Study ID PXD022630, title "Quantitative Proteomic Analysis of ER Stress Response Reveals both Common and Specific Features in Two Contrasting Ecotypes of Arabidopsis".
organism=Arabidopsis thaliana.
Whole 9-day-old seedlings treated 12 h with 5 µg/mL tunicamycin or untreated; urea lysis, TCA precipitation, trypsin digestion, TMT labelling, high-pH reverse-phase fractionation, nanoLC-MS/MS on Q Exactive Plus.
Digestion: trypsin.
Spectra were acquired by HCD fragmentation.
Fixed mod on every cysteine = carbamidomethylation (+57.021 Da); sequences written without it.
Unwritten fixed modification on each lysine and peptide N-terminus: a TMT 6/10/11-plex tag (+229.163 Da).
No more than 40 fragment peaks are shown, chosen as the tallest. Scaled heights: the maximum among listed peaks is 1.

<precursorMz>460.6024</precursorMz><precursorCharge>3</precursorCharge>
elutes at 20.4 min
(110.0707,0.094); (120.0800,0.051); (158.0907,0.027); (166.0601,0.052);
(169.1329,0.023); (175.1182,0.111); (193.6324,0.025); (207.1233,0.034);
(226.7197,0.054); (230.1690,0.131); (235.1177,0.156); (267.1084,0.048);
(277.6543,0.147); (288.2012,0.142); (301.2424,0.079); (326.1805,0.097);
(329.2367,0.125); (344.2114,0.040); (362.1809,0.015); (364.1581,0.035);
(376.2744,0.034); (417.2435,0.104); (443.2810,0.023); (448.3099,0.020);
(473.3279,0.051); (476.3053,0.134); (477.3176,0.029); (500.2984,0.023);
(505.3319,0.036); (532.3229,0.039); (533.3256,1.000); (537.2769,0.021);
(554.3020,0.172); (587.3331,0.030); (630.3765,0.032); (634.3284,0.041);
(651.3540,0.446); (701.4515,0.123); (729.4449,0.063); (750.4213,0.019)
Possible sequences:
  VFGPVPHELR, probability 99%
Modifications: only the fixed ones; Formula: C62[13C]4H103N16[15N]O15; Theoretical neutral mass: 1378.7924 Da; Mass error: -5.1 ppm; Backbone bonds with an ion: 9 of 9; Precursor neutral mass: 1378.785 Da; Residues the ladder does not order: none
Labelled peaks: 533.3256: b(3), 651.3540: y(5), 554.3020: y(4), 235.1177: internal-PH, 277.6543: y(4)²⁺, 288.2012: y(2), 476.3053: b(2), 230.1690: whole tag, 329.2367: b(1), 701.4515: a(5), 175.1182: y(1), 417.2435: y(3), 326.1805: y(5)²⁺, 110.0707: Imm-H, 301.2424: a(1), 729.4449: b(5), 120.0800: Imm-F, 267.1084: internal-HE, 634.3284: y(5)-NH3, 505.3319: a(3), 364.1581: internal-PHE, 207.1233: internal-PH-CO, 630.3765: b(4), 158.0907: y(1)-NH3, 537.2769: y(4)-NH3, 448.3099: a(2), 750.4213: y(6)